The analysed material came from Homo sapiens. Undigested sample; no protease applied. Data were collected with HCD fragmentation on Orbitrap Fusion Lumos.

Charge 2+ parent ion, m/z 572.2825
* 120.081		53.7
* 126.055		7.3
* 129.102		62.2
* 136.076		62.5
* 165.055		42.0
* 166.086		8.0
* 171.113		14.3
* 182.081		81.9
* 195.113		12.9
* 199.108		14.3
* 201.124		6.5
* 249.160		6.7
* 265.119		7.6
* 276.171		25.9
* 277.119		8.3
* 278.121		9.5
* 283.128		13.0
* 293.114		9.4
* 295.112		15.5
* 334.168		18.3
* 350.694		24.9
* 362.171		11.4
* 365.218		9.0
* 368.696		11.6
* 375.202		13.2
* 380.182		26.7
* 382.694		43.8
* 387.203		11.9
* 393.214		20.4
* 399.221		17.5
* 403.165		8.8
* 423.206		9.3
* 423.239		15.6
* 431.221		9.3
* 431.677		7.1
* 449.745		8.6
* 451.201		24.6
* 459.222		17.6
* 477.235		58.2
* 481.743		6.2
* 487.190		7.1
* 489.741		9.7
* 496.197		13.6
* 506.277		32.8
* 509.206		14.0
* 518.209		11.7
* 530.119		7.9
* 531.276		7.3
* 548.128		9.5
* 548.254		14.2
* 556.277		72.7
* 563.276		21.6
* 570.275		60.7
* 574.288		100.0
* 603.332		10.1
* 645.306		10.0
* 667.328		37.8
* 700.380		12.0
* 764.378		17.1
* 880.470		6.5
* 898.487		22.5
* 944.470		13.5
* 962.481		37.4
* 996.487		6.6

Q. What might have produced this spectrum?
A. FKFM(+15.99)PPPTY [high, 99%]

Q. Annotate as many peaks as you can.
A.
| m/z | ion |
|---|---|
| 182.081 | y1 |
| 283.128 | y2 |
| 380.182 | y3 |
| 477.235 | y4 |
| 574.288 | y5 |
| 996.487 | y8 |
| 276.171 | b2 |
| 423.239 | b3 |
| 570.275 | b4 |
| 667.328 | b5 |
| 334.168 | b5++ |
| 764.378 | b6 |
| 382.694 | b6++ |
| 431.221 | b7++ |
| 962.481 | b8 |
| 481.743 | b8++ |
| 265.119 | y2-H2O |
| 362.171 | y3-H2O |
| 459.222 | y4-H2O |
| 556.277 | y5-H2O |
| 489.741 | y8-H2O++ |
| 506.277 | b4-CH4SO |
| 603.332 | b5-CH4SO |
| 700.380 | b6-CH4SO |
| 898.487 | b8-CH4SO |
| 944.470 | b8-H2O |
| 563.276 | precursor-H2O++ |
| 171.113 | internal PT-CO |
| 195.113 | internal PP |
| 199.108 | internal PT |
| 295.112 | internal FM(+15.99) |
| 393.214 | internal PPPT |
| 423.206 | internal KFM(+15.99) |
| 120.081 | Imm-F |
| 136.076 | Imm-Y |

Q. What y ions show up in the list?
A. y1, y2, y3, y4, y5 and y8.

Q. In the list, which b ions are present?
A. b2, b3, b4, b5, b6, b7 and b8.

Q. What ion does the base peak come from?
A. The ion observed at m/z 574.288 is y5. It represents the last 5 residues (PPPTY), charge 1+.

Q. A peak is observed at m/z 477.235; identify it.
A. m/z 477.235 represents y4, namely the last 4 residues (PPTY), charge 1+.